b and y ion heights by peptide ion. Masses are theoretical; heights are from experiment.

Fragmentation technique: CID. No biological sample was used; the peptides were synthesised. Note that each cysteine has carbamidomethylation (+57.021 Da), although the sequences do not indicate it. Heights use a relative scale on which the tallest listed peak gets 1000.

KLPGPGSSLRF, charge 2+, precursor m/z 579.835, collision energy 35
242.186 | 50 b2
382.208 | 160 y7++
396.261 | 10 b4
410.719 | 30 y8++
459.246 | 1000 y9++
497.296 | 30 b10++
515.788 | 310 y10++
522.303 | 10 y4
609.336 | 20 y5
666.357 | 20 y6
763.410 | 80 y7
820.431 | 70 y8
917.484 | 530 y9
1030.568 | 30 y10

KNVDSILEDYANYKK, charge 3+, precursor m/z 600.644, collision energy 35
219.639 | 50 y3++
229.124 | 20 b4++
243.145 | 40 b2
272.640 | 20 b5++
275.208 | 40 y2
276.661 | 20 y4++
312.179 | 50 y5++
329.182 | 20 b6++
342.214 | 90 b3
385.724 | 70 b7++
393.711 | 260 y6++
438.271 | 100 y3
450.245 | 20 b8++
451.224 | 110 y7++
457.241 | 60 b4
507.759 | 70 b9++
515.746 | 90 y8++
544.273 | 190 b5
552.314 | 220 y4
572.288 | 350 y9++
589.290 | 560 b10++
623.351 | 180 y5
624.809 | 60 b11++
628.830 | 80 y10++
657.357 | 250 b6
672.346 | 140 y11++
729.859 | 1000 y12++
763.362 | 150 b13++
770.441 | 310 b7
779.393 | 430 y13++
786.414 | 300 y6
827.410 | 430 b14++
836.415 | 150 y14++
899.483 | 80 b8
901.441 | 140 y7
1014.510 | 70 b9
1030.484 | 110 y8
1143.568 | 20 y9
1177.573 | 10 b10
1525.717 | 10 b13

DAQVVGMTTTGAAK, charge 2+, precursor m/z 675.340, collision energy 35
218.150 | 40 y2
289.187 | 60 y3
315.130 | 120 b3
325.179 | 20 y7++
346.208 | 90 y4
414.198 | 310 b4
447.256 | 110 y5
513.267 | 580 b5
518.279 | 10 y11++
548.304 | 130 y6
570.288 | 140 b6
582.308 | 120 y12++
617.827 | 20 y13++
649.352 | 200 y7
701.329 | 140 b7
780.392 | 200 y8
802.376 | 100 b8
837.413 | 1000 y9
903.424 | 30 b9
936.482 | 530 y10
1004.472 | 30 b10
1035.550 | 140 y11
1061.493 | 50 b11
1132.530 | 100 b12
1203.567 | 100 b13

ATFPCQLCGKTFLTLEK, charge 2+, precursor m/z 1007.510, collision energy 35
389.239 | 20 y3
490.287 | 40 y4
598.821 | 20 y10++
603.371 | 20 y5
706.328 | 20 b12++
719.392 | 20 y12++
750.440 | 70 y6
762.871 | 30 b13++
799.407 | 40 y13++
813.394 | 40 b14++
818.387 | 20 b7
847.934 | 770 y14++
851.487 | 100 y7
921.468 | 310 y15++
934.458 | 110 b16++
971.992 | 170 y16++
978.417 | 130 b8
979.582 | 1000 y8
1035.439 | 30 b9
1036.604 | 50 y9
1163.534 | 20 b10
1196.634 | 110 y10
1264.581 | 60 b11
1309.718 | 50 y11
1411.650 | 20 b12
1437.777 | 30 y12
1524.734 | 40 b13
1597.808 | 20 y13
1625.781 | 30 b14
1694.860 | 60 y14
1738.865 | 20 b15
1867.908 | 20 b16